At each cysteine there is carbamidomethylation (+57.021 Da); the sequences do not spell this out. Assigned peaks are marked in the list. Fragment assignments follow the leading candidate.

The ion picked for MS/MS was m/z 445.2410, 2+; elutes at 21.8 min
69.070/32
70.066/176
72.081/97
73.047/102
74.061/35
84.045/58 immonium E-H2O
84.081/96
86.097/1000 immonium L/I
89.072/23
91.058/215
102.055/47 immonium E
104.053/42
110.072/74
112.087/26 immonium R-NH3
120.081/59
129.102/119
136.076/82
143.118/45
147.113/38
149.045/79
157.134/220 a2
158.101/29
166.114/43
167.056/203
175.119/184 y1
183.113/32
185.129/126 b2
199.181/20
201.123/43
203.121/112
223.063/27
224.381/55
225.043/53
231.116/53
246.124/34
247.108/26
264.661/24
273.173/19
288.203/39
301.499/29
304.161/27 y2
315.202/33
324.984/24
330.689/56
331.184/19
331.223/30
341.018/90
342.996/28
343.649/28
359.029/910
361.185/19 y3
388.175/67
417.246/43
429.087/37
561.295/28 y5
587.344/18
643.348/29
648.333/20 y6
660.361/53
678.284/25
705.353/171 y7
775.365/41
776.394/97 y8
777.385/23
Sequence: IAGSSLGER
Posterior probability: 99%
PTMs: none
Chemical formula: C36H64N12O14
Precursor error: +1.1 ppm
Cleavages seen: 7 of 8
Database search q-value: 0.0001
Precursor neutral mass: 888.467 Da
Stretches of unproven order: S5-L6

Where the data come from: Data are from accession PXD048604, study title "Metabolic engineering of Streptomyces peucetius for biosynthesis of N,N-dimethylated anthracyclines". The sample under study is from Streptomyces peucetius subsp. caesius. Proteins were digested with trypsin. Fragmentation by HCD; spectra measured on Q Exactive HF.